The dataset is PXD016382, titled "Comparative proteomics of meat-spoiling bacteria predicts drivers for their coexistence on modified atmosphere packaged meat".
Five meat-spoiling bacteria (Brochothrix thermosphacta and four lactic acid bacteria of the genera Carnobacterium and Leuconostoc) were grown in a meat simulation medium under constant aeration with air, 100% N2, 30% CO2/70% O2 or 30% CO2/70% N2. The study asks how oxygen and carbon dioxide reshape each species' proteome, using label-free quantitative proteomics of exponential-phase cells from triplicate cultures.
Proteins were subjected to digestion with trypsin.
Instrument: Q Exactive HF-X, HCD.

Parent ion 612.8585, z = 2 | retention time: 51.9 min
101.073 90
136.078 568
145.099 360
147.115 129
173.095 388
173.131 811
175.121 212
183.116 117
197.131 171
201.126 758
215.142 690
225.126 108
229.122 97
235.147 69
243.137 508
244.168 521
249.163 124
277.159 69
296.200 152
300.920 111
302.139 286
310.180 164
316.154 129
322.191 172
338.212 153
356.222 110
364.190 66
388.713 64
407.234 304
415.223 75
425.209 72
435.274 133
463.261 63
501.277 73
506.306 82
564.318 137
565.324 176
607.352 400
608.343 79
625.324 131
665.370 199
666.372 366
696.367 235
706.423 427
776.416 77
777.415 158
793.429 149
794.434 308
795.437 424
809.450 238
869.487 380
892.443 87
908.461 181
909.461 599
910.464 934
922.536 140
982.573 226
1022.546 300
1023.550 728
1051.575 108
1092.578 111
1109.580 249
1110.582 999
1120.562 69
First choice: ELLYVTVYPK
Certainty: very strong, 99%
Monoisotopic mass: 1223.6802 Da | Error: +18.2 ppm | Share of listed intensity explained: 29% | Bond coverage: 8 of 9 | Taxon: Leuconostoc gasicomitatum | Precursor neutral mass: 1223.702 Da | Stretches of unproven order: E1-L2
Peaks accounted for:
* 215.142 = a2
* 136.078 = imm. Y
* 244.168 = y2
* 243.137 = b2
* 706.423 = y6
* 607.352 = y5
* 869.487 = y7
* 407.234 = y3
* 982.573 = y8
* 338.212 = b3-H2O
* 147.115 = y1
* 356.222 = b3
* 225.126 = b2-H2O
* 506.306 = y4
* 501.277 = b4-H2O
* 364.190 = int YVT
* 463.261 = int YVTV
Likely co-fragmented peptide: ISLDQTEIFR, charge 2, m/z 611.34; its peaks: y1 175.121, b2 201.126, y2 322.191, y3 435.274, y4 564.318, y5 665.370, y6 793.429, y7 908.461